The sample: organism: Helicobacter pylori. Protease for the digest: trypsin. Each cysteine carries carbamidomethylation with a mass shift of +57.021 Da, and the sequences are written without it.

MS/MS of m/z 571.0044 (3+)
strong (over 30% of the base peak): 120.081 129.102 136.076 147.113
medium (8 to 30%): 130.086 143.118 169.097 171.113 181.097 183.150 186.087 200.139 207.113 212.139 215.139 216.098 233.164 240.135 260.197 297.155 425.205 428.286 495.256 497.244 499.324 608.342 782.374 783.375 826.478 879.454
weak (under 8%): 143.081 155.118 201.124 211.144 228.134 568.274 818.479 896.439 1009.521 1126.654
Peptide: LGITSLGDKDVIAPAIK
Assignment confidence: 0.90
Modifications: none
Theoretical neutral mass: 1709.9927 Da
Precursor error: -0.8 ppm
Bond coverage: 6 of 16
Measured neutral mass: 1709.991 Da
Order not fixed by the main ion series: L1-G2, I3-L6, G7-I12, P14-A15
Peak assignments: 129.102: y1-18, 130.086: y1-17, 143.118: a2, 147.113: y1, 171.113: b2, 240.135: int. APA, 260.197: y2, 428.286: y4, 499.324: y5, 1126.654: y11